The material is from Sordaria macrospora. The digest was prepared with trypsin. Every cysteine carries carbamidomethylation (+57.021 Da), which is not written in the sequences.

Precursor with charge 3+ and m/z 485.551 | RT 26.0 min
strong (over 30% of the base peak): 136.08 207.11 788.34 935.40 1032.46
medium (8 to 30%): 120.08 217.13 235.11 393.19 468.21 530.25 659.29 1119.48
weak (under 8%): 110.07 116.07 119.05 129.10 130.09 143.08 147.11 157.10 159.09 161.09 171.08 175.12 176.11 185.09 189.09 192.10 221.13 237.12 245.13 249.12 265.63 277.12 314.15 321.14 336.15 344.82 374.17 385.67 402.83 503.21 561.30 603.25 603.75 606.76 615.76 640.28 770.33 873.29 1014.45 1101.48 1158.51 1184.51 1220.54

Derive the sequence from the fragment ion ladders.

A precursor at m/z 485.551 with charge 3+ means a neutral mass of 1453.631 Da.

Reading from the C-terminal end, the y series starts at water plus a proton (19.018):
y1 175.12: +156.10 = R
y3 393.19: +218.07 = a gap that fits A + M(+15.99), or M + S (order open)
y4 530.25: +137.06 = H
y5 659.29: +129.04 = E
y6 788.34: +129.05 = E
y7 935.40: +147.06 = F
y8 1032.46: +97.06 = P
y9 1119.48: +87.02 = S
y10 1220.54: +101.06 = T
MH+ exceeds the last y ion by 234.10, corresponding to a gap that fits A + Y, or F + S, or H + P (order open)

Take a proton (1.007) as the start and read the b series from the N-terminus:
b2 235.11: +234.10 = a gap that fits A + Y, or F + S, or H + P (order open)
b3 336.15: +101.04 = T

The steps fix [234.10 Da]TSPFEEH[218.07 Da]R, where a mass stands for residues that they leave open.

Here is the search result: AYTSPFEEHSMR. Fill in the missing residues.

The gap of 234.10 is AY, calculated 234.100.
The gap of 218.07 is SM, calculated 218.073.
Calculated mass 1453.630 Da; observed 1453.631 Da.

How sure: high, 99%
Ion assignments:
  1032.46 y8
  136.08 immonium Y
  207.11 a2
  788.34 y6
  935.40 y7
  659.29 y5
  1119.48 y9
  530.25 y4
  217.13 int PF-CO
  393.19 y3
  468.21 y7++
  235.11 b2
  120.08 immonium F
  245.13 int PF
  161.09 int TS-CO
  374.17 int PFE
  175.12 y1
  1014.45 y8-H2O
  1101.48 y9-H2O
  189.09 int TS
  770.33 y6-H2O
  157.10 int SP-CO
  171.08 int TS-H2O
  503.21 int PFEE
  249.12 int FE-CO
  110.07 immonium H
  265.63 y4++
  1220.54 y10
  336.15 b3
  185.09 int SP
  321.14 y5-H2O++
  277.12 int FE
  385.67 y6-H2O++
  640.28 int PFEEH